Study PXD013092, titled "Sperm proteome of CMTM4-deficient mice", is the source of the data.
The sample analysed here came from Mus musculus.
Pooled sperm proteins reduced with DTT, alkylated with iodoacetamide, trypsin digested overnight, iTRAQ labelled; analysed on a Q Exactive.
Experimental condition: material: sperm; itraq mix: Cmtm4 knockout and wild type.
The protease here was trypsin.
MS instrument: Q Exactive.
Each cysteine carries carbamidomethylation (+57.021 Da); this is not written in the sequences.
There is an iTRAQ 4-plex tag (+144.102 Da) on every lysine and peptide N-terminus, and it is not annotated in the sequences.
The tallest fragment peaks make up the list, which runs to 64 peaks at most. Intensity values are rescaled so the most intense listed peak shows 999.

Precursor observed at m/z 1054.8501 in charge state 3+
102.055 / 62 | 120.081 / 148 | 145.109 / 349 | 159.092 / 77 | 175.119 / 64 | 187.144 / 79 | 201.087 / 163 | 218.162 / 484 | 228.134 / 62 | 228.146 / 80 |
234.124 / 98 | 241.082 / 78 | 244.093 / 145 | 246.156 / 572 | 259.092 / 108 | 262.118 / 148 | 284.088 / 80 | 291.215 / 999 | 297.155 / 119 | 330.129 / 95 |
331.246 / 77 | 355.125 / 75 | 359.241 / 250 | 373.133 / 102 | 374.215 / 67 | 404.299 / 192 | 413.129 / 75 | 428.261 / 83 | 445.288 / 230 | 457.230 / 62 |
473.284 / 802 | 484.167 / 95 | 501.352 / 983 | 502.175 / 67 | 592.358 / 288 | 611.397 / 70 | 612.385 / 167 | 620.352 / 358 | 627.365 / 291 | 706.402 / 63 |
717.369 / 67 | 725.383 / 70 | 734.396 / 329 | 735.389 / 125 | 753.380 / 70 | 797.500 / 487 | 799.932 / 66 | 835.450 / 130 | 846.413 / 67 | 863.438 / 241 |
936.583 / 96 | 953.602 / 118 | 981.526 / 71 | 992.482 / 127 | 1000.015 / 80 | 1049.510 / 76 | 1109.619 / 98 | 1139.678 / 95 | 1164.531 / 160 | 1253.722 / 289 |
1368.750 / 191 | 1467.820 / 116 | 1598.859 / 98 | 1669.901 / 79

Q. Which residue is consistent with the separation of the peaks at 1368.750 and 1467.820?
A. Gap of 99.070 observed, consistent with residue mass 99.068 for valine (V).

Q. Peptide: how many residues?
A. 25 amino acid residues.

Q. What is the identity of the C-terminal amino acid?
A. Lysine, K.

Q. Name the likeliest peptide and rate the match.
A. {"TLNFNEEGDAEEAMVDNWRPAQPLK": 0.99}

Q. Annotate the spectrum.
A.
- 291.215: y(1)
- 404.299: y(2)
- 501.352: y(3)
- 797.500: y(6)
- 953.602: y(7)
- 1139.678: y(8)
- 1253.722: y(9)
- 627.365: y(9)^2
- 1368.750: y(10)
- 1467.820: y(11)
- 1598.859: y(12)
- 799.932: y(12)^2
- 1669.901: y(13)
- 835.450: y(13)^2
- 1000.015: y(16)^2
- 246.156: b(1)
- 359.241: b(2)
- 473.284: b(3)
- 620.352: b(4)
- 734.396: b(5)
- 863.438: b(6)
- 992.482: b(7)
- 1049.510: b(8)
- 1164.531: b(9)
- 611.397: y(4)-18
- 612.385: y(4)-17
- 936.583: y(7)-17
- 717.369: b(5)-17
- 846.413: b(6)-17
- 218.162: a(1)
- 331.246: a(2)
- 445.288: a(3)
- 592.358: a(4)
- 706.402: a(5)
- 201.087: int AE
- 228.134: int LN
- 234.124: int NF-28
- 241.082: int EE-18
- 244.093: int NE
- 259.092: int EE
- 262.118: int NF
- 297.155: int PAQ
- 330.129: int AEE
- 355.125: int NEE-18
- 373.133: int NEE
- 457.230: int NWR
- 102.055: imm E
- 120.081: imm F
- 159.092: imm W
- 145.109: tag ion

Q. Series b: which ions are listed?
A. b1, b2, b3, b4, b5, b6, b7, b8 and b9.